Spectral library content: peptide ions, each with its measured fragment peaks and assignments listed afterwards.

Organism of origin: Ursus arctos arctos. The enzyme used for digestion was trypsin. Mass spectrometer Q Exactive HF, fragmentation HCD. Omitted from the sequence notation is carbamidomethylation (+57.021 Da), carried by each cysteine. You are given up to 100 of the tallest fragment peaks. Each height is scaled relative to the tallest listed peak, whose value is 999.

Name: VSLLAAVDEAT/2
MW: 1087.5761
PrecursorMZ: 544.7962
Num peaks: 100
84.045 186 imm. E-H2O
84.081 108
86.097 999 imm. L/I
87.045 157
87.056 61
88.040 40 imm. D
89.060 401
99.045 151
101.071 56
102.055 384 y1-H2O
104.053 33
110.072 159
111.044 67
120.066 887 y1
120.081 240
129.102 97
130.050 43
130.066 47
130.087 48
132.081 39
133.086 258
136.076 88
143.082 32
143.118 54
147.113 64
155.070 73
157.133 43
159.092 183
159.113 106 a2
169.097 59 b2-H2O
171.113 49
171.150 47
173.093 249 y2-H2O
173.129 64
175.119 42
177.112 41
185.128 92
187.089 31
187.107 165 b2
191.103 215 y2
197.129 36
199.180 86
201.123 81
209.380 152
215.103 137
217.082 57
227.175 77
235.119 32
242.150 55 int AAV
245.077 412
256.166 84 int LAA
282.182 432 b3-H2O
284.125 129
286.138 83 int AVD
296.197 65 int SLL-H2O
298.212 32 int LLA
300.192 112 b3
302.135 58 y3-H2O
302.204 57
314.207 129 int SLL
316.114 239 int DEA
321.177 31
325.187 70
327.240 54
343.198 31
344.148 105 int VDE
353.219 63
355.235 41 int LAAV
357.177 60 int AAVD
367.235 180
371.233 39
380.172 82
385.240 133
387.151 59
399.150 32
413.278 55 b4
415.183 116 int AVDE
417.162 192 y4-H2O
424.255 84
428.290 40
438.271 215
439.286 60
442.267 60
456.276 128
466.303 31 b5-H2O
470.264 32
484.315 71 b5
486.221 68
510.328 50
516.232 59 y5-H2O
523.322 33
527.357 50 a6
537.341 139 b6-H2O
555.351 166 b6
587.270 77 y6-H2O
636.415 30 b7-H2O
658.305 78 y7-H2O
668.325 36
670.357 30
769.441 57 b8
Probability: 0.99

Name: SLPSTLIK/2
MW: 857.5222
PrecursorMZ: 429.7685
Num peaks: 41
60.045 29 a1
70.066 327 imm. P
72.081 10
84.081 37 imm. K-NH3
86.097 298 imm. L/I
87.056 47
128.107 25
129.102 59 y1-H2O
130.087 38 y1-NH3
147.113 83 y1
157.097 26 int PS-CO
173.129 999 a2
175.120 21
183.150 25
185.093 31 int PS
201.123 105 b2
210.092 14
215.137 17 int TL
260.197 46 y2
268.130 68 int PST-H2O
284.160 22 int STL-H2O
286.140 86 int PST
302.172 17 int STL
329.710 303 y6^2
353.218 19
355.199 20
371.229 70
373.282 28 y3
381.213 81
399.224 213 int LPST
437.721 19
438.225 30
474.329 53 y4
484.312 40
494.276 12
494.768 36
512.308 47 int PSTLI
543.284 29
543.793 13
561.361 110 y5
658.414 238 y6
Probability: 0.99